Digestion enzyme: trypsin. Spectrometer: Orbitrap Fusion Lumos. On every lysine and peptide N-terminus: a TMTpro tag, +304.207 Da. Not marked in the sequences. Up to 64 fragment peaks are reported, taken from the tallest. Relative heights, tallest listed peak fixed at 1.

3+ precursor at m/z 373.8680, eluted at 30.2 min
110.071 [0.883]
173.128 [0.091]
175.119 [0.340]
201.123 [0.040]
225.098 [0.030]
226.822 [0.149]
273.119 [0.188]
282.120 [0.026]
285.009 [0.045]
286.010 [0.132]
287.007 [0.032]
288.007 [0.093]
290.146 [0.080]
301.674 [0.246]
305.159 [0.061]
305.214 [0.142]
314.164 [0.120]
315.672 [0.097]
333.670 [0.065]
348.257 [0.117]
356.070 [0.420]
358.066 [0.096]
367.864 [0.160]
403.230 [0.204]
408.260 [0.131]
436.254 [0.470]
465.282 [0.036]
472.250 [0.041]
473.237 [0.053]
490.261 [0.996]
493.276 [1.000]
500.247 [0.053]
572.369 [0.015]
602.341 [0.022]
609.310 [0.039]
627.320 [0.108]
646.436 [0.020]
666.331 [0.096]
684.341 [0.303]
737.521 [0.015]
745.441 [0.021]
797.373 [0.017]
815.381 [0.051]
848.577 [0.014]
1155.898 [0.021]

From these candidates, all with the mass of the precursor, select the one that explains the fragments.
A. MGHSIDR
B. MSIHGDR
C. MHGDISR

A, which is MGHSIDR. b and y ions matched: 10 for A, 5 for B and 6 for C.

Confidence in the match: near certain
Explained peaks: 175.119 y1 +R, 290.146 y2 +D, 403.230 y3 +I, 490.261 y4 +S, 627.320 y5 +H, 314.164 y5^2+, 684.341 y6 +G, 436.254 b1 +M, 493.276 b2 +G, 315.672 b3^2+ +H, 273.119 y2-NH3, 472.250 y4-H2O, 609.310 y5-H2O, 305.159 y5-H2O^2+, 666.331 y6-H2O, 333.670 y6-H2O^2+, 408.260 a1, 465.282 a2, 602.341 a3, 367.864 prec-H2O^3+, 173.128 internal SI-CO, 201.123 internal SI, 225.098 internal HS, 282.120 internal GHS, 110.071 immonium H, 305.214 tag ion